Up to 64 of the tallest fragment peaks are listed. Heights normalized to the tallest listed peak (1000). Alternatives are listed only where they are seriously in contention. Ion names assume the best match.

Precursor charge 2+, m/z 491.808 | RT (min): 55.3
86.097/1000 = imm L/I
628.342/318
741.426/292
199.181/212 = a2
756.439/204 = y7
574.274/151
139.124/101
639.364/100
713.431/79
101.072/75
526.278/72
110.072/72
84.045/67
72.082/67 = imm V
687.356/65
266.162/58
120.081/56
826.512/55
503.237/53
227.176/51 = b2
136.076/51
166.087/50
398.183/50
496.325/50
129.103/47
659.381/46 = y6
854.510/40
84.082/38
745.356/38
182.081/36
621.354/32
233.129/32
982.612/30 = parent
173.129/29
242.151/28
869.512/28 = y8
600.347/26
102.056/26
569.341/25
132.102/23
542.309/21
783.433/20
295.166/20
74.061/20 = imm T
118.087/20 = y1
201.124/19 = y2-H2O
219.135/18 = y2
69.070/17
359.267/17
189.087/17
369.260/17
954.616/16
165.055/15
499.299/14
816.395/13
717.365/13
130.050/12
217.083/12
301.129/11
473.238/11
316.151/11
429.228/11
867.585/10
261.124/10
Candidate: LLPNIGRTV 0.40; LLPYHKIV 0.30
Observed mass: 981.601 Da

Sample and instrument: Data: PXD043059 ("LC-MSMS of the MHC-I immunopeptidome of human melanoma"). The sample was obtained from Homo sapiens. Sample details: extract: MHC class I immunoprecipitated peptides. Measurement was carried out with no protease digestion. The spectra were recorded on orbitrap.